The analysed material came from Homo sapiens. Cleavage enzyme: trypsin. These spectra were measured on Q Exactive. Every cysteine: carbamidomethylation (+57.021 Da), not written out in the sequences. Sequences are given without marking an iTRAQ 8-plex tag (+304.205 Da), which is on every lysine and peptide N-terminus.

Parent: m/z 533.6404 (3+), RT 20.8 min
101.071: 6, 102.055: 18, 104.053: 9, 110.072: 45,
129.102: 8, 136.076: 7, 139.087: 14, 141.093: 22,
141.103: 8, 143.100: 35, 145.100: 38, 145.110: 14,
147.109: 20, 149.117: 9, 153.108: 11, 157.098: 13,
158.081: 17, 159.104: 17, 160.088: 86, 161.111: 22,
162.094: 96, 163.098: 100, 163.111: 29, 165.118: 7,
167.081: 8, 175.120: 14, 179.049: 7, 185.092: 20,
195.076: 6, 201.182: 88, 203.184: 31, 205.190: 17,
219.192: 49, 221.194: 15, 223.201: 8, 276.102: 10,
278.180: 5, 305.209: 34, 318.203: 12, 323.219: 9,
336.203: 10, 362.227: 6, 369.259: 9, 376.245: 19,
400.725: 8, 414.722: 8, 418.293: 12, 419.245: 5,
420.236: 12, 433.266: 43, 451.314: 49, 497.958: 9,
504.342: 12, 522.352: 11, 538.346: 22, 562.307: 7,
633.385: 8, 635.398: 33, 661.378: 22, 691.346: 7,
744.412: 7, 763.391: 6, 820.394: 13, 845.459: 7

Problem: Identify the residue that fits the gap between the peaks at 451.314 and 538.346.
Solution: Measured gap 87.032 versus residue mass 87.032: a match to serine (S).

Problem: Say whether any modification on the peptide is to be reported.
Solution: No, there is none to report.

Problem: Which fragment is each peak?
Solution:
451.314  y1
538.346  y2
635.398  y3
318.203  y3 2+
376.245  b1
433.266  b2
661.378  b4
744.412  b5-H2O
845.459  b6-H2O
504.342  a3
633.385  a4
102.055  imm(E)
305.209  tag ion

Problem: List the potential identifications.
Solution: AGVETTTPSK, confident

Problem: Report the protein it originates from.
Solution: Immunoglobulin lambda constant 2 (IGLC2, P0DOY2), residues 51 to 60 (not unique: other genes encoding it, 1).